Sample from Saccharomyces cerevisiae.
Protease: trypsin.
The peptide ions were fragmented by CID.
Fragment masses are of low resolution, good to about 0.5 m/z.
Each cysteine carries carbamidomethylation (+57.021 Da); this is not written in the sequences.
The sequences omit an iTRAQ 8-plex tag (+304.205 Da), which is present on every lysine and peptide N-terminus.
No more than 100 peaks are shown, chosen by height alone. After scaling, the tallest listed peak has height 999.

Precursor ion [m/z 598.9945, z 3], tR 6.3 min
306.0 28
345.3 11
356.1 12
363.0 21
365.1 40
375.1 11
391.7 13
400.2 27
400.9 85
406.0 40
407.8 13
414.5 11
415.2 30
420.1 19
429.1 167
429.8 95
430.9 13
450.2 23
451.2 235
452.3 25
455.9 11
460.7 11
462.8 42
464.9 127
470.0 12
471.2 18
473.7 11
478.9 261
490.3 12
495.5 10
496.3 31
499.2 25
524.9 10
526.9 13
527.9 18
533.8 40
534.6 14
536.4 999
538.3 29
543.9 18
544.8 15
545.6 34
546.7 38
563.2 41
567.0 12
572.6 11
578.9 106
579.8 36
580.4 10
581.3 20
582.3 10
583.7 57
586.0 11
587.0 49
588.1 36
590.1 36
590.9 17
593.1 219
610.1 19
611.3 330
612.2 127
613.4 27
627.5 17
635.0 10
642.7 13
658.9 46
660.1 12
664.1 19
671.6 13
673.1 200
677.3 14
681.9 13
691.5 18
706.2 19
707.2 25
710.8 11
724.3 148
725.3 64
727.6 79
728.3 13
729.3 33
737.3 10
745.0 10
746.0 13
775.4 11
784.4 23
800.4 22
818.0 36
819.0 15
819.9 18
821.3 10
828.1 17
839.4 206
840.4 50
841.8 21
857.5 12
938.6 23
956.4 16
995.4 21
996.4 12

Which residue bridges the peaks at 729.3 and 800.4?
The gap amounts to 71.1; the matching residue is alanine (A) at residue mass 71.0.

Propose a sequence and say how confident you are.
GHTEAGVDLCK
Confidence in the match: confident

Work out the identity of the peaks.
400.9 [b5++], 429.1 [b6++], 451.2 [y1], 452.3 [y1 M+1], 478.9 [b7++], 499.2 [b2], 533.8 [y7++], 536.4 [b8++], 611.3 [y2], 612.2 [y2 M+1], 673.1 [b10++], 724.3 [y3], 725.3 [y3 M+1], 729.3 [b4], 800.4 [b5], 839.4 [y4], 840.4 [y4 M+1], 995.4 [y6], 996.4 [y6 M+1]

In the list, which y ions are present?
y1, y2, y3, y4, y6 and y7.